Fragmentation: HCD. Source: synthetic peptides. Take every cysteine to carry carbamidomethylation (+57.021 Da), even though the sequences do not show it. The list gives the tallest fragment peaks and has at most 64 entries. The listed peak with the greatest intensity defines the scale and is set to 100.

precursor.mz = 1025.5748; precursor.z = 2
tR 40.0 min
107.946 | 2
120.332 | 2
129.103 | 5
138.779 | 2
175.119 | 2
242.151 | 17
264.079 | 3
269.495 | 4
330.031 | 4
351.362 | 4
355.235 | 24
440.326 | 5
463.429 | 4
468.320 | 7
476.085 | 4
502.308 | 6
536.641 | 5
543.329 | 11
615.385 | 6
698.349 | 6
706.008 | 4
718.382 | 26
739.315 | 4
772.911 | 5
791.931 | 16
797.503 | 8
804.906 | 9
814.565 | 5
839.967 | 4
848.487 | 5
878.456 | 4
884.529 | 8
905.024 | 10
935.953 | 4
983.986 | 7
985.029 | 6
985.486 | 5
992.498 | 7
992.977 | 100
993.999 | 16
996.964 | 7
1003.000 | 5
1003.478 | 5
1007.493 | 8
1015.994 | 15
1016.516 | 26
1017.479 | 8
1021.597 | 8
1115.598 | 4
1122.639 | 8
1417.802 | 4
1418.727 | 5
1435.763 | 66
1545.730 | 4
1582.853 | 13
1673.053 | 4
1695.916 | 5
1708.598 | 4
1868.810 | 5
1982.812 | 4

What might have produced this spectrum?
#1 LQLLFPSETHSPLAKVNR	0.99

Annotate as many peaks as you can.
y13 (1435.763); y13²⁺ (718.382); b3 (355.235); b2 (242.151); y14²⁺ (791.931); y14 (1582.853); y8 (884.529); y9 (1021.597); y10 (1122.639); y7 (797.503); b4 (468.320); b5 (615.385); y15 (1695.916); y13-NH3 (1418.727); a4 (440.326); y1 (175.119)

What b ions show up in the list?
b2, b3, b4 and b5.

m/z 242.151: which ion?
The signal at m/z 242.151 corresponds to b2, namely the first 2 residues (LQ), charge 1+.